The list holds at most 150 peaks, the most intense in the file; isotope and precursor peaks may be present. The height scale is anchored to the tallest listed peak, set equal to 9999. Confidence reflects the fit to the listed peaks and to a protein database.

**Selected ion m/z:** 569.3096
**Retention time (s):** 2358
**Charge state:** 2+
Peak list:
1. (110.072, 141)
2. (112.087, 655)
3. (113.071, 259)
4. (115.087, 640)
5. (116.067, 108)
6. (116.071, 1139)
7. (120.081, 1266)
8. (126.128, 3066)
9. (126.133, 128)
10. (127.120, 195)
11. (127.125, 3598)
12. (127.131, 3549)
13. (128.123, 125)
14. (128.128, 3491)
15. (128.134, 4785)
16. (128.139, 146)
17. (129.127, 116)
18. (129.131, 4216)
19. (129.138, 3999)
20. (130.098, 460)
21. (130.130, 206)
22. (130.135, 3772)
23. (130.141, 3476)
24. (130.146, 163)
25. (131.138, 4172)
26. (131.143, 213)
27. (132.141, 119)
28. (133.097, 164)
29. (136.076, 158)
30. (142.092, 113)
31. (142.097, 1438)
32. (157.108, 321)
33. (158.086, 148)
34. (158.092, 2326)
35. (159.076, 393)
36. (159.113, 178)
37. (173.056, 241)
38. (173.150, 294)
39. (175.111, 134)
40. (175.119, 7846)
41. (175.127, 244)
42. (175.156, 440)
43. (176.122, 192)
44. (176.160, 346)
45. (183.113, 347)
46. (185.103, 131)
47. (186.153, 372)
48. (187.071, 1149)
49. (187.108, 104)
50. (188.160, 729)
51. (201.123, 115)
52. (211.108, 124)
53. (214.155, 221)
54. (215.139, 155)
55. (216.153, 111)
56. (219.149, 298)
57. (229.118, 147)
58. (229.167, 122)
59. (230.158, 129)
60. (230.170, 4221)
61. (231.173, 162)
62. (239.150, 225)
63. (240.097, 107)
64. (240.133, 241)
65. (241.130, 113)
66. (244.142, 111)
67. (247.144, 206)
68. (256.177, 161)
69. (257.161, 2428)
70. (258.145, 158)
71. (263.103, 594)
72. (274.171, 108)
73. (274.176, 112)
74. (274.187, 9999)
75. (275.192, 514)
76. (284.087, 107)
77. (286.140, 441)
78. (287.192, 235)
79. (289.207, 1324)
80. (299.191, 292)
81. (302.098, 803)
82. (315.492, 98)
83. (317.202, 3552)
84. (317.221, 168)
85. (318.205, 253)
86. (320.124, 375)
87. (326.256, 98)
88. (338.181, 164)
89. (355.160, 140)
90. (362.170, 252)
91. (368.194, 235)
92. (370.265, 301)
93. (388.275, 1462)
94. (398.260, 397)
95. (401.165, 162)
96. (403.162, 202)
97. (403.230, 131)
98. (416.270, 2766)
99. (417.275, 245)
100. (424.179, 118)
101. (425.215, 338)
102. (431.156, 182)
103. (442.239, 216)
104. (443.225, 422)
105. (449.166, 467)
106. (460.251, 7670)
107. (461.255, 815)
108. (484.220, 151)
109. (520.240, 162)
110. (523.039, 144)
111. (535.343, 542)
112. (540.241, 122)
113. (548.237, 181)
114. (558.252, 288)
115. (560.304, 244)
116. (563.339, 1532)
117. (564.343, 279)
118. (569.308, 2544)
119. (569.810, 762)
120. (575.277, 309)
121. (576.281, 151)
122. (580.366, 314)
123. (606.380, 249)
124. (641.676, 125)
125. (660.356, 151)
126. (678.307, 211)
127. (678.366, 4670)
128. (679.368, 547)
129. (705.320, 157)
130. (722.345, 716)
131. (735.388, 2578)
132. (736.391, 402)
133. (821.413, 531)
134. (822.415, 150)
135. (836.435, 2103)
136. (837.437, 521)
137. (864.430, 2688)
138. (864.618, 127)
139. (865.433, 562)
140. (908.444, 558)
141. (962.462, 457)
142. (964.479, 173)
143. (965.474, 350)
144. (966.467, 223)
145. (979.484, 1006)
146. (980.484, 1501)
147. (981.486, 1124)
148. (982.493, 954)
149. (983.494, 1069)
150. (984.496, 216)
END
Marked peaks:
274.187	y2
175.119	y1
460.251	y4
128.134	tag reporter
678.366	b4
230.170	tag ion
129.131	tag reporter
131.138	tag reporter
129.138	tag reporter
130.135	tag reporter
127.125	tag reporter
317.202	b1
127.131	tag reporter
128.128	tag reporter
130.141	tag reporter
126.128	tag reporter
416.270	b2
864.430	b6
735.388	b5
569.308	parent++
257.161	y2-NH3
158.092	y1-NH3
836.435	a6
563.339	b3
388.275	a2
289.207	a1
120.081	F immonium
187.071	internal-GE
461.255	y4 M+1
302.098	internal-N(+0.98)GE
569.810	parent++ M+1
722.345	y6
112.087	R-NH3 immonium
263.103	internal-FN(+0.98)
865.433	b6 M+1
679.368	b4 M+1
535.343	a3
821.413	y7
837.437	a6 M+1
275.192	y2 M+1
449.166	internal-FN(+0.98)GE
286.140	internal-GEV
443.225	y4-NH3
736.391	b5 M+1
398.260	b2-H2O
159.076	internal-GE-CO
320.124	internal-FN(+0.98)G
157.108	y1-H2O
575.277	y5
219.149	internal-VF-CO
558.252	y5-NH3
564.343	b3 M+1
318.205	b1 M+1
362.170	internal-VFN(+0.98)
417.275	b2 M+1
560.304	parent-H2O++
173.056	internal-N(+0.98)G
442.239	y4-H2O
131.143	tag reporter
247.144	internal-VF
130.130	tag reporter
127.120	tag reporter
176.122	y1 M+1
130.146	tag reporter
231.173	tag ion M+1
401.165	internal-N(+0.98)GEV
256.177	y2-H2O
705.320	y6-NH3
576.281	y5 M+1
660.356	b4-H2O
822.415	y7 M+1
229.118	internal-EV
128.139	tag reporter
403.230	y3
126.133	tag reporter
128.123	tag reporter
211.108	internal-EV-H2O
132.141	tag reporter M+1
129.127	tag reporter
201.123	internal-EV-CO
284.087	internal-N(+0.98)GE-H2O
Best hit: (+229.16)-SVFN(+0.98)GEVR
Match confidence: secure
Runners-up: none found
Mods: a TMT 6/10/11-plex tag on the N-terminus and deamidation on N4; Calculated mass: 1136.6029 Da; Precursor error: +1.6 ppm; Share of listed intensity explained: 84%; Cleavages seen: 7 of 7; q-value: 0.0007; From protein: Cupin type-1 domain-containing protein (KIW84_032049, A0A9D4XTC5); Organism: Pisum sativum

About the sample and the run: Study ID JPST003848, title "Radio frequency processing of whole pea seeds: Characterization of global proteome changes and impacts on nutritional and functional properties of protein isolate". Sample species: Lathyrus oleraceus subsp. oleraceus. The sample: material: seed protein isolate. Protease used: trypsin. Instrument = Q Exactive; fragmentation = HCD.